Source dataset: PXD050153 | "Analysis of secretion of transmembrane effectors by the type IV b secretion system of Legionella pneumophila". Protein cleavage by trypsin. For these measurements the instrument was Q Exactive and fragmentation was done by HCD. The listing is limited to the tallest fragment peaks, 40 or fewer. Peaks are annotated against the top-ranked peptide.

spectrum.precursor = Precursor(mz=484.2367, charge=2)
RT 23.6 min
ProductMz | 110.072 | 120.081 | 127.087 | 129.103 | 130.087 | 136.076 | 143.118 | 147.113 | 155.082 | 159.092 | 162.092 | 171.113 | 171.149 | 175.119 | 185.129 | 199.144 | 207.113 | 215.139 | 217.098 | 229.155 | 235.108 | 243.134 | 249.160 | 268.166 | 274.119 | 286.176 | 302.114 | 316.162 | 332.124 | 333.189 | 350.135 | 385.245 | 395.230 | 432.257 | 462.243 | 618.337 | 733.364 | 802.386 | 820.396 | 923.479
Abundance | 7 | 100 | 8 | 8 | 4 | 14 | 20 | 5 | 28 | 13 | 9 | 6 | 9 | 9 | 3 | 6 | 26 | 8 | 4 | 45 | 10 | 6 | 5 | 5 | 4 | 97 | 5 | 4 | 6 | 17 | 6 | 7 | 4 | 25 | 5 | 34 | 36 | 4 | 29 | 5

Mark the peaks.
175.12 -> y1 +R, 333.19 -> y3 +SA, 432.26 -> y4 +V, 618.34 -> y5 +W, 733.36 -> y6 +D, 820.40 -> y7 +S, 235.11 -> b2 +FS, 350.14 -> b3 +D, 316.16 -> y3-NH3, 802.39 -> y7-H2O, 217.10 -> b2-H2O, 332.12 -> b3-H2O, 207.11 -> a2, 274.12 -> internal DW-CO, 302.11 -> internal DW, 120.08 -> immonium F, 159.09 -> immonium W

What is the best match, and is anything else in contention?
FSDWVSAR, secure, 99%

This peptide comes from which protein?
Omptin family outer membrane protease Leo (leo, A0AAN5KT81), residues 213 to 220; it is shared, with other genes numbering 1.

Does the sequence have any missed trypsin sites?
No missed sites.

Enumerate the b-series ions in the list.
b2 and b3.

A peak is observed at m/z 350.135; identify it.
The m/z 350.135 peak is b3, meaning the first 3 residues (FSD), charge 1+.